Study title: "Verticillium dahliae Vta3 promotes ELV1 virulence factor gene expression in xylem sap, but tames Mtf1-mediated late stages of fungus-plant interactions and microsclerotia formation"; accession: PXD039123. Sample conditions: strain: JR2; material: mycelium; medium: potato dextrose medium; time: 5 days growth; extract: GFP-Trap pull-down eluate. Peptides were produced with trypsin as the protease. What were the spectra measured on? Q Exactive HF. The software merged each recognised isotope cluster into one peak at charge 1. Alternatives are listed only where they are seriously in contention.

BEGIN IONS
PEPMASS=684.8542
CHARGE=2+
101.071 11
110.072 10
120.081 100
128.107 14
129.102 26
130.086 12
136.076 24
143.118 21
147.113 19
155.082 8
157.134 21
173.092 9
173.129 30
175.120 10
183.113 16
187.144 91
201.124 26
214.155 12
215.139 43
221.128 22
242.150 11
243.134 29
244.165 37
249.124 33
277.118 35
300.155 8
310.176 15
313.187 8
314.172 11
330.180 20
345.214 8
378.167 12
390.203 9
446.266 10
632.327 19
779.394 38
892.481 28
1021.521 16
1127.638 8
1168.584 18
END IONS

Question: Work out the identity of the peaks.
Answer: 147.113 (y1 +K); 244.165 (y2 +P); 345.214 (y3 +T); 446.266 (y4 +T); 632.327 (y6 +AD); 779.394 (y7 +F); 390.203 (y7^2); 892.481 (y8 +L); 1021.521 (y9 +E); 1168.584 (y10 +F); 201.124 (b2 +VT); 129.102 (y1-H2O); 130.086 (y1-NH3); 183.113 (b2-H2O); 330.180 (b3-H2O); 173.129 (a2); 215.139 (int EL-CO); 221.128 (int TF-CO); 243.134 (int EL); 249.124 (int TF); 277.118 (int FE); 300.155 (int TTP); 378.167 (int TFE); 120.081 (imm(F))

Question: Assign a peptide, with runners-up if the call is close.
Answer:
* VTFELFADTTPK, 99%

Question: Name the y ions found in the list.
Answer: y1, y2, y3, y4, y6, y7, y8, y9 and y10.

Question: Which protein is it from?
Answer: Peptidyl-prolyl cis-trans isomerase (BJF96_g4343, A0AA45AMK3), residues 28 to 39; number of other genes with the same peptide: 1.

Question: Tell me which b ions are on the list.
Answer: b2.

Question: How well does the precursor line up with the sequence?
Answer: The mass error is -2.5 ppm, as the calculated m/z is 684.8559.